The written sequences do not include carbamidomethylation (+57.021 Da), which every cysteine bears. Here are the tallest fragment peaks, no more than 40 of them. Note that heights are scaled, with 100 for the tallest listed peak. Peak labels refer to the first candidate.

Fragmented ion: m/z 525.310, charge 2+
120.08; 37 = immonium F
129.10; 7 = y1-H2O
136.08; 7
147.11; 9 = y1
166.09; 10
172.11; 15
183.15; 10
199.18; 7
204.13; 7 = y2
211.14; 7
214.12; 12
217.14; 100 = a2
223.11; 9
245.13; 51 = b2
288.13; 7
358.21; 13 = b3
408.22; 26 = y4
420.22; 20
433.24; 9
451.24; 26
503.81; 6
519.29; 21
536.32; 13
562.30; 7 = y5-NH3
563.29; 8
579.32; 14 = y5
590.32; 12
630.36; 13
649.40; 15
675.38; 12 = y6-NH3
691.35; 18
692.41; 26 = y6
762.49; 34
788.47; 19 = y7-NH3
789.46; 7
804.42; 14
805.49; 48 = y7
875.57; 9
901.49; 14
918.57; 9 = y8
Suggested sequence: MLLLK(carb)GFGK, 90%
Modifications: carbamylation on K5; Elemental formula: C49H84N12O11S; Monoisotopic mass: 1048.6103 Da; Matched intensity: 54%; From protein: Pyridoxine-5'-phosphate oxidase (PNPO, Q9NVS9); Residues: 96-104; Stretches of unproven order: G6-F7

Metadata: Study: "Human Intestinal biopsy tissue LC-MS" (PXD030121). Organism of origin: Homo sapiens. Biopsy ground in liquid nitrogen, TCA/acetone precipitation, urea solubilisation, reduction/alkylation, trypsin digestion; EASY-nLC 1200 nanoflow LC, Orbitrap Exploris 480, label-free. The sample: material: colon biopsy tissue; clinical group: severe ulcerative colitis; treatment: none (no infliximab history). The sample was digested using trypsin. Measured on Orbitrap Exploris 480 (HCD).